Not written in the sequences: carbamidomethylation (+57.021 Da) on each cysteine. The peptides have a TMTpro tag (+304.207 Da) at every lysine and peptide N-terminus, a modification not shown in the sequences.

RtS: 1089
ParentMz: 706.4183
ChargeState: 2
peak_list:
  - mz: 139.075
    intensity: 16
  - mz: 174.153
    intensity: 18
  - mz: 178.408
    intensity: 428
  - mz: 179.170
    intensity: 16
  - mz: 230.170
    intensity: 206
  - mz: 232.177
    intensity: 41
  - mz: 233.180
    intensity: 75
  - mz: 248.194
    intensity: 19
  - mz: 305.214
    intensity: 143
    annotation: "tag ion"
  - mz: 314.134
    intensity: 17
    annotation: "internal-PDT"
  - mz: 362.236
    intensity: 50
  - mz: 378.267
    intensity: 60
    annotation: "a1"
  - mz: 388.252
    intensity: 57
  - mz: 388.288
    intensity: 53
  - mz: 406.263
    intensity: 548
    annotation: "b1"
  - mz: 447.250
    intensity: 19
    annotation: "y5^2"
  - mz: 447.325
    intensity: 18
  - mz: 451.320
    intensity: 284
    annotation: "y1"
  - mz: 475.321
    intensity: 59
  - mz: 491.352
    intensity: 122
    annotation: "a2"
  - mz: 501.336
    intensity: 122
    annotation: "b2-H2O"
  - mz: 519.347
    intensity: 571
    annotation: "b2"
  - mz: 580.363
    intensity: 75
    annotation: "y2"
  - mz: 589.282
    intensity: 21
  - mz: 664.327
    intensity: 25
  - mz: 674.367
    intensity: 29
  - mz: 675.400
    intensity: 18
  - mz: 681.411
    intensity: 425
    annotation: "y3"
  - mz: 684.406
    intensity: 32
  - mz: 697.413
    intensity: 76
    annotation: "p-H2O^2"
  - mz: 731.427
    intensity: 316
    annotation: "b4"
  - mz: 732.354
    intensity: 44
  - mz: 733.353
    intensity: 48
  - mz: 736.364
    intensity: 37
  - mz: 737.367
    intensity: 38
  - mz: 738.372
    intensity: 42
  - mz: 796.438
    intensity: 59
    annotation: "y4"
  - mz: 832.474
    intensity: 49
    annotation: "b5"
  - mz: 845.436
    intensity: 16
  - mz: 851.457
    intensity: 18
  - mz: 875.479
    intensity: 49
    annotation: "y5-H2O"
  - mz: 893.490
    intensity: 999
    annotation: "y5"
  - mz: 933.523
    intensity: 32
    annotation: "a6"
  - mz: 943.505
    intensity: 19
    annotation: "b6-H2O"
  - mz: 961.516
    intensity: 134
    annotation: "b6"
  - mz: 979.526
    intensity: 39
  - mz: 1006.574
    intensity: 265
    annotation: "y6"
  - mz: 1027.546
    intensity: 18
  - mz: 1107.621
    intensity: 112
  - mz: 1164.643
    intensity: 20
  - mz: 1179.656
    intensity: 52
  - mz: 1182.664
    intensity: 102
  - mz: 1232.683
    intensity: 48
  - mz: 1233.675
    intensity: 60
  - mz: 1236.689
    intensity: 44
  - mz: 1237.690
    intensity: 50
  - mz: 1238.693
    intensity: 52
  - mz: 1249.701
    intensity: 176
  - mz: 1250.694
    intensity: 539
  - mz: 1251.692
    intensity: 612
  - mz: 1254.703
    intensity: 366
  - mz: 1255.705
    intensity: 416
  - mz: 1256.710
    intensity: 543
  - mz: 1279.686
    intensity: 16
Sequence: TLPDTEK (prob. 0.99)
Mods: only the fixed ones | Elemental formula: C50[13C]14H108N10[15N]4O20 | Calculated mass: 1410.8215 Da | Cleavages seen: 6 of 6 | From protein: Albumin (ALB, P02769) | Location: 538-544 | Species: Bos taurus | Residues the ladder does not order: none

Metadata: The sample is from Homo sapiens. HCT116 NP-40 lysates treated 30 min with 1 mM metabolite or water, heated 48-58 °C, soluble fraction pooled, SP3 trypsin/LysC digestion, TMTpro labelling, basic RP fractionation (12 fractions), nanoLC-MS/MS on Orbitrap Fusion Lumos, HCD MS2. The protease used was trypsin. The instrument in this experiment was Orbitrap Fusion Lumos; ions were fragmented by HCD.